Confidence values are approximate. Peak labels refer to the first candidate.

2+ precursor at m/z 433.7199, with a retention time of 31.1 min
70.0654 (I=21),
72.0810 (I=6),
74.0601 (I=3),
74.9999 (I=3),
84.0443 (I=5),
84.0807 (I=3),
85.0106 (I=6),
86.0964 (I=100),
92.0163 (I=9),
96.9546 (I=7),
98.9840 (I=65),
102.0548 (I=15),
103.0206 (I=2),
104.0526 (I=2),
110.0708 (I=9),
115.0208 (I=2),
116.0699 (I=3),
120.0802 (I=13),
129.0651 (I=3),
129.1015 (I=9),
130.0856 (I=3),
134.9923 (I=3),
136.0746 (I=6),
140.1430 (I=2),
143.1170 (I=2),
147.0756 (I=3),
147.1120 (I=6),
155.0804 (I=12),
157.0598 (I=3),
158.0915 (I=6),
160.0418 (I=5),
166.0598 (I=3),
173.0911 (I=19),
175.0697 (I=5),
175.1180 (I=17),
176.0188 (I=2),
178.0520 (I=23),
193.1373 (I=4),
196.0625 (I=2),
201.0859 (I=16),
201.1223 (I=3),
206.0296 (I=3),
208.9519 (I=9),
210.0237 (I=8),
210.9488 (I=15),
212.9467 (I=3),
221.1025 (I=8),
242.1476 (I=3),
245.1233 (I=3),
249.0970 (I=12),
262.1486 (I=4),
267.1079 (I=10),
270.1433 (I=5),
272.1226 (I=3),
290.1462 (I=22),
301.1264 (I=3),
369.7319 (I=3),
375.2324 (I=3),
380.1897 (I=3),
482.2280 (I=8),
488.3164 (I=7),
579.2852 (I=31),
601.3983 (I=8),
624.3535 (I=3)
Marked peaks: 86.0964 (immonium L/I) | 579.2852 (y5) | 290.1462 (y5 2+) | 70.0654 (immonium P) | 175.1180 (y1) | 482.2280 (y4) | 136.0746 (immonium Y) | 158.0915 (y1-NH3) | 270.1433 (b3-H2O) | 175.0697 (b2) | 262.1486 (y2) | 157.0598 (b2-H2O) | 147.0756 (a2) | 245.1233 (y2-NH3)
Putative IDs:
#1 SSIPGYSR	0.95
PTMs: none; Monoisotopic mass: 865.4294 Da; Share of listed intensity explained: 39%; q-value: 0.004; Precursor neutral mass: 865.425 Da; Order taken from the database: G5-Y6

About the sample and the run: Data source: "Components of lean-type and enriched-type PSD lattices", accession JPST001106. Synaptic plasma membrane treated with octylglucoside; chloroform/methanol precipitation; MPEX PTS-soluble and insoluble fractions; reduction, alkylation, trypsin digestion; C18 cleanup; Easy nLC1000 with Q Exactive Plus; Mascot search against rat SwissProt. enzyme=trypsin. Fragmentation used: HCD.